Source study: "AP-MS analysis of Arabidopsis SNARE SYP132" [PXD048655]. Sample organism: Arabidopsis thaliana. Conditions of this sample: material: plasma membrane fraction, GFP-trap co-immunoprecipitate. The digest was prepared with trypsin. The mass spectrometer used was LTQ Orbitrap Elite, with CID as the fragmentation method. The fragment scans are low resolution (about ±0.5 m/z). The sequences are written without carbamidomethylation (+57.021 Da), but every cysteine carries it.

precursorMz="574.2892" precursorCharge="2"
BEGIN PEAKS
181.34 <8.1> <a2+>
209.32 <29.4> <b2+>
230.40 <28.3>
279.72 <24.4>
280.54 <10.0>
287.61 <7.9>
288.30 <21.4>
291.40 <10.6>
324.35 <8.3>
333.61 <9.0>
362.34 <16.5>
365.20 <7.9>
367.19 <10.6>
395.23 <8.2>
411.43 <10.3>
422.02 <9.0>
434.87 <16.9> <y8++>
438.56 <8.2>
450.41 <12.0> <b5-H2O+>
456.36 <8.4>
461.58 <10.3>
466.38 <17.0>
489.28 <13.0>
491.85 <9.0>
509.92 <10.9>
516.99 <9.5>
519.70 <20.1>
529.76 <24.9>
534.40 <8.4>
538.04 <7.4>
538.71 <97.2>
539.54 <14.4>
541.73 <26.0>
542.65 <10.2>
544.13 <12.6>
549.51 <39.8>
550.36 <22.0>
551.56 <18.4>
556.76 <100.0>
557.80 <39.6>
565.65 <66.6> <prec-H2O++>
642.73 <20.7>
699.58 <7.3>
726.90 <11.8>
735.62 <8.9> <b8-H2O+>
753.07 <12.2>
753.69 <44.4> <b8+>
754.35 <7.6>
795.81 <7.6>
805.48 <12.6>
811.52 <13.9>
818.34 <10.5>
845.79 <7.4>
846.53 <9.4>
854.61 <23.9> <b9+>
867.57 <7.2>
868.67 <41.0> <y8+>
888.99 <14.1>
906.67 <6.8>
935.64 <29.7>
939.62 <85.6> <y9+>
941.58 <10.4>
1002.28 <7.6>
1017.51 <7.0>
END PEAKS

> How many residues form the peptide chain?
Residue count: 11.

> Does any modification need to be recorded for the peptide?
The answer is no.

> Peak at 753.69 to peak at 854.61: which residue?
A gap of 100.92 fits threonine (T), residue mass 101.05.

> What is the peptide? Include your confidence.
AHASTEGVTKF, probability 0.99

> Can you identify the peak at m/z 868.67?
What appears at m/z 868.67 is y8+, namely the last 8 residues (STEGVTKF), charge 1+.

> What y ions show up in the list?
y8 and y9.